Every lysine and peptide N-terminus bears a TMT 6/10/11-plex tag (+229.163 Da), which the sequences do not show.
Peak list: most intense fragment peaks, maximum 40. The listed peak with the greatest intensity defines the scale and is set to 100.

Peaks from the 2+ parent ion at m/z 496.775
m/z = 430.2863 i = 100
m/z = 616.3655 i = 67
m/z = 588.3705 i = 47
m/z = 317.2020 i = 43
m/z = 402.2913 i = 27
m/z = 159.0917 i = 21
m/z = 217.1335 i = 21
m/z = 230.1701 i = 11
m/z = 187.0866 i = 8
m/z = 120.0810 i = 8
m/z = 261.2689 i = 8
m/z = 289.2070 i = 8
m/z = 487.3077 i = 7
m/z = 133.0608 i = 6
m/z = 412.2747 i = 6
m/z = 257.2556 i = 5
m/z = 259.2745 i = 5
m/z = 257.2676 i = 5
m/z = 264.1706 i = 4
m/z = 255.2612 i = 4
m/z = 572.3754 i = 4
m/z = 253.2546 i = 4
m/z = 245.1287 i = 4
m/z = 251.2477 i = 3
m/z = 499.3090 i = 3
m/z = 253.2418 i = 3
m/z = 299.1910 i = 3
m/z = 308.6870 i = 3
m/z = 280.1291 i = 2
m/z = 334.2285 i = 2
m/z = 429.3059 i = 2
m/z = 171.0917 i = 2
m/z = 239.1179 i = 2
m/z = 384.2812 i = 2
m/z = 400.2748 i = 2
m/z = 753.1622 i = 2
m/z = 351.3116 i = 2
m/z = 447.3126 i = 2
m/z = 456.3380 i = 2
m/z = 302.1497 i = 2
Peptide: SLWPFGG
P(correct): 90%
Mods: only the fixed ones | Formula: C46[13C]4H70N9[15N]O11 | Calculated monoisotopic mass: 991.5330 Da | Backbone bonds with an ion: 5 of 6 | Species: Pisum sativum | Precursor neutral mass: 991.535 Da | Specificity: one end was not made by the enzyme | Order not fixed by the main ion series: none
Fragment assignments:
- b(2), 430.29
- b(3), 616.37
- a(3), 588.37
- b(1), 317.20
- a(2), 402.29
- imm W, 159.09
- int(PF-28), 217.13
- whole tag, 230.17
- imm F, 120.08
- a(1), 289.21
- y(2), 133.06
- b(2)-18, 412.27
- int(PF), 245.13
- y(3), 280.13
- int(PFG), 302.15

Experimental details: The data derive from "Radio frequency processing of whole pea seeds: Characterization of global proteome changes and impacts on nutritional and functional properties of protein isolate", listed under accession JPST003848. The sample was sourced from Lathyrus oleraceus subsp. oleraceus. The sample: material: seed protein isolate. Digestion of the proteins employed trypsin. MS used: Q Exactive.